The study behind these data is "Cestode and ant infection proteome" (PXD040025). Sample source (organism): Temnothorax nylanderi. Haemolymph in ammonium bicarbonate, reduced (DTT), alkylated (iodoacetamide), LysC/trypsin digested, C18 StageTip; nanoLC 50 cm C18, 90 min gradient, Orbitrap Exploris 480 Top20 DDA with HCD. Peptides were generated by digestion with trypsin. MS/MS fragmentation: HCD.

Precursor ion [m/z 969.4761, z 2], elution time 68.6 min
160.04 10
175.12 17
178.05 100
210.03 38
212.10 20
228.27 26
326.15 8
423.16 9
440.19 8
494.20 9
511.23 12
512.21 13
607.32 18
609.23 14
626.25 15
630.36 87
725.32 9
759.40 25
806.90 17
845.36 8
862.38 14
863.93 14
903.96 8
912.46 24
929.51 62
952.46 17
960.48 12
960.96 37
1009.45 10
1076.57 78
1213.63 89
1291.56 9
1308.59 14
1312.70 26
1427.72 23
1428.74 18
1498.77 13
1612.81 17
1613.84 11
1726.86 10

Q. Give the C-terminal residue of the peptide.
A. R = arginine.

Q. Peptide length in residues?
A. 18 residues.

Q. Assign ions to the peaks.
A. 175.12 [y1 +R], 630.36 [y6], 759.40 [y7 +E], 929.51 [y9 +GL], 1076.57 [y10 +F], 1213.63 [y11 +H], 607.32 [y11²⁺], 1312.70 [y12 +V], 1427.72 [y13 +D], 1498.77 [y14 +A], 1612.81 [y15 +N], 806.90 [y15²⁺], 1726.86 [y16 +N], 863.93 [y16²⁺], 912.46 [y17²⁺ +P], 212.10 [b2 +NP], 326.15 [b3 +N], 440.19 [b4 +N], 511.23 [b5 +A], 626.25 [b6 +D], 725.32 [b7 +V], 862.38 [b8 +H], 1009.45 [b9 +F], 1308.59 [b12 +GLE], 423.16 [b4-NH3], 494.20 [b5-NH3], 609.23 [b6-NH3], 845.36 [b8-NH3], 1291.56 [b12-NH3], 960.48 [parent-H2O²⁺], 960.96 [parent-NH3²⁺], 512.21 [int(PNNAD)]

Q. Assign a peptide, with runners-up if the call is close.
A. NPNNADVHFGLEPSASIR (confidence 0.99)